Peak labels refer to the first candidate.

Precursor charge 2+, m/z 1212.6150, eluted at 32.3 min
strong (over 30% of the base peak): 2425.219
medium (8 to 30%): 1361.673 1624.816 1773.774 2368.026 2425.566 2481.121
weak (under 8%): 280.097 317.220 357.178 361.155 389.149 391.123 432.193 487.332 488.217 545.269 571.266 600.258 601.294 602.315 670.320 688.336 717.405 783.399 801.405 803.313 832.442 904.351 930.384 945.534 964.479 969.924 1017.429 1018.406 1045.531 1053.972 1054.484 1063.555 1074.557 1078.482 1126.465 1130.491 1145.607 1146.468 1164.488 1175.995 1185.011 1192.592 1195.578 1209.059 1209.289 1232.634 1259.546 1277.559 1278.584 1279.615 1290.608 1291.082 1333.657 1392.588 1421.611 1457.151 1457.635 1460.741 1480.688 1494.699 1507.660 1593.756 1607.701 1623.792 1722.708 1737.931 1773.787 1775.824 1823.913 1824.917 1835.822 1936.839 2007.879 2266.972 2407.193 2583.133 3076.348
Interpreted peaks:
- y3 +VAK, 317.220
- y5 +GL, 487.332
- y7 +TE, 717.405
- y8 +D, 832.442
- y9 +I, 945.534
- y10 +E, 1074.557
- y11 +A, 1145.607
- y12 +S, 1232.634
- y13 +E, 1361.673
- y14 +V, 1460.741
- y15 +Y, 1623.792
- y17 +SI, 1823.913
- b4, 488.217
- b5 +I, 601.294
- b6 +S, 688.336
- b7 +I, 801.405
- b8 +Y, 964.479
- b9 +V, 1063.555
- b10 +E, 1192.592
- b11 +S, 1279.615
- b6-H2O, 670.320
- b7-H2O, 783.399
- b9-H2O, 1045.531
- int. IC(cam)D, 389.149
Possible peptides: {"VIC(cam)DISIYVESAEIDTEGLVAK": "99%"}
Modified residues: carbamidomethylation on C3 | Matched intensity: 22% | Cleavages seen: 14 of 21 | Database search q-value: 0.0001 | Measured neutral mass: 2423.215 Da | Order not fixed by the main ion series: V1-D4, T16-E17, G18-L19, V20-K22

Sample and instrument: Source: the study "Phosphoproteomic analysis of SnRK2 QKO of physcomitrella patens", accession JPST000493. Recorded for this sample: organism: Physcomitrella patens. The enzyme used for digestion was trypsin. Instrument used: TripleTOF 5600.